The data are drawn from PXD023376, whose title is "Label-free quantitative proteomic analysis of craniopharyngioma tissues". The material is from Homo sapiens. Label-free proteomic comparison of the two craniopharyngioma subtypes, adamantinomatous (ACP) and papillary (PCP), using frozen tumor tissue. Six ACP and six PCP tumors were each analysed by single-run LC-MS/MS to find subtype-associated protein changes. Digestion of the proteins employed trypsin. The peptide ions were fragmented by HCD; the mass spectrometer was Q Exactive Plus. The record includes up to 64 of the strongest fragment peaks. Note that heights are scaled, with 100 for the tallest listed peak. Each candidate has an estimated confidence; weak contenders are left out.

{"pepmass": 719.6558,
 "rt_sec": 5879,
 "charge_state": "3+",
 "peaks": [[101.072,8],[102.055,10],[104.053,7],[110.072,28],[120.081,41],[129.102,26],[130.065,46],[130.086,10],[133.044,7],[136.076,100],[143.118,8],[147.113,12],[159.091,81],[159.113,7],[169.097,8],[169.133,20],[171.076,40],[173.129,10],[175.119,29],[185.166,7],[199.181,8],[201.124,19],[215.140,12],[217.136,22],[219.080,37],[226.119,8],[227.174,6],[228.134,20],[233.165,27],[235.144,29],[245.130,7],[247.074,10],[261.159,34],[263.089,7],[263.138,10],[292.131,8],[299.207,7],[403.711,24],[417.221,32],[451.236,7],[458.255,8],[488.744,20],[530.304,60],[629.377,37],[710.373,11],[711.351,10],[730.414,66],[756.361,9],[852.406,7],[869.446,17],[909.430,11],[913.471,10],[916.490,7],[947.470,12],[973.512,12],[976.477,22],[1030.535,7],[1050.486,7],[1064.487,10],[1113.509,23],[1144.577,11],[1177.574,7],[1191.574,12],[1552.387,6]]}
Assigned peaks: y(1) = 175.119, y(3) = 417.221, y(4) = 530.304, y(5) = 629.377, y(6) = 730.414, y(7) = 916.490, y(8) = 973.512, y(9) = 1030.535, y(10) = 1144.577, b(2) = 263.138, b(2)-H2O = 245.130, a(2) = 235.144, immonium Q = 101.072, immonium E = 102.055, immonium M = 104.053, immonium C(cam) = 133.044, immonium Y = 136.076, immonium W = 159.091
Top candidate: VYC[Carbamidomethyl]DMNTENGGWTVIQNR [99%]
Molecular formula: C90H137N27O31S2; Theoretical neutral mass: 2155.9415 Da; Precursor mass error: +1.9 ppm; Share of listed intensity explained: 42%; Observed mass: 2155.946 Da